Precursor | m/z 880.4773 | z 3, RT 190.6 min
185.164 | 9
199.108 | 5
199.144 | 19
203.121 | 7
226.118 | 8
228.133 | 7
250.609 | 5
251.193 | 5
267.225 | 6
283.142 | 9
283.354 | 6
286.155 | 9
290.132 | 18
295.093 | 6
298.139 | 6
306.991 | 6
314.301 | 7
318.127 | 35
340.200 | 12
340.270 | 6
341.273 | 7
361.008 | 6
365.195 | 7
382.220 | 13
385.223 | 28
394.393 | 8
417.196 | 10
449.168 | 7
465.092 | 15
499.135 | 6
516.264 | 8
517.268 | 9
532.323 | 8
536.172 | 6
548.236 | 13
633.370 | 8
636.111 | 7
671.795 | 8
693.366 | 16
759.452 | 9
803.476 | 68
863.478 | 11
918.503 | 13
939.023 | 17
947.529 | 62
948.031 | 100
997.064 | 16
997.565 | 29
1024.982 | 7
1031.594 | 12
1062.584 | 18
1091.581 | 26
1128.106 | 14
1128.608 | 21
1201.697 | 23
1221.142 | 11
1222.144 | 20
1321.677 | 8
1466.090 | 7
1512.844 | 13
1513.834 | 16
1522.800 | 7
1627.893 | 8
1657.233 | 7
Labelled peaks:
532.323: y4
633.370: y5
803.476: y7
918.503: y8
1031.594: y9
1201.697: y11
1512.844: y14
863.478: y16^2
947.529: y18^2
997.064: y19^2
1062.584: y20^2
1128.106: y21^2
1221.142: y22^2
199.144: b2
385.223: b3
516.264: b4
939.023: y18-NH3^2
226.118: PAG internal
382.220: PAGR internal
417.196: VWM internal
449.168: WMM internal
548.236: VWMM internal
948.031: y18^2 iso1
997.565: y19^2 iso1
1128.608: y21^2 iso1
Assignment: VVWMMVPAGRPVDAVIDGLTPFLR (0.99)
Modified residues: none
Monoisotopic mass: 2638.4128 Da
Precursor mass error: -1.0 ppm
Share of listed intensity explained: 60%
Bond coverage: 13 of 23
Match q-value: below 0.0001
Species: Chlorobaculum tepidum
Observed mass: 2638.410 Da

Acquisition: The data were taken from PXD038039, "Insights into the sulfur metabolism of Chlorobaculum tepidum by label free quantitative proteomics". The sample was prepared from Chlorobaculum tepidum TLS. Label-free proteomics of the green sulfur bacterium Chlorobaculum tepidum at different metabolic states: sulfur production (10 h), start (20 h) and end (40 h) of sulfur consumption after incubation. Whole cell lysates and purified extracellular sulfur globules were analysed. Experimental condition: material: whole cell lysate; time: 20 hours post incubation. Proteolysis: trypsin. These are HCD spectra.